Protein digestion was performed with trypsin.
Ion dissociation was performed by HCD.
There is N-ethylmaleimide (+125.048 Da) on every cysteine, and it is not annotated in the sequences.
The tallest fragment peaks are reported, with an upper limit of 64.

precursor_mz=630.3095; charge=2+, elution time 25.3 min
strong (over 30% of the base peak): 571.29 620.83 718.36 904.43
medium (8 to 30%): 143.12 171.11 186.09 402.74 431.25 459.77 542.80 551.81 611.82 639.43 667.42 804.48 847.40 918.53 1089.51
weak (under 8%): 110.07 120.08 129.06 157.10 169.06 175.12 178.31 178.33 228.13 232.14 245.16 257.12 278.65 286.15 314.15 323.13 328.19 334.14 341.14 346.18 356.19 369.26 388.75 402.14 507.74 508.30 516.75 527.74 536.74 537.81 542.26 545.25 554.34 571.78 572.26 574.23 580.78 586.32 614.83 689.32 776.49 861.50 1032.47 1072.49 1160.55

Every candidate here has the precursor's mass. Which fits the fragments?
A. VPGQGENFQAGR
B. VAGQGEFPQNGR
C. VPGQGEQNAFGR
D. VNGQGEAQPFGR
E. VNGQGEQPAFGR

B

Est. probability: 99%
Annotated peaks:
  120.08 F immonium
  129.06 int(AG)
  143.12 a2
  171.11 b2
  175.12 y1
  186.09 int(GQ)
  228.13 b3
  232.14 y2
  257.12 int(AGQ)
  314.15 int(AGQG)
  328.19 a4
  334.14 int(GEF)
  346.18 y3
  356.19 b4
  507.74 y9-H2O 2+
  516.75 y9 2+
  536.74 y10-NH3 2+
  542.26 b6
  545.25 y10 2+
  571.29 y5
  571.78 y11-H2O 2+
  572.26 y11-NH3 2+
  689.32 b7
  718.36 y6
  847.40 y7
  904.43 y8
  1032.47 y9
  1072.49 y10-NH3
  1089.51 y10
  1160.55 y11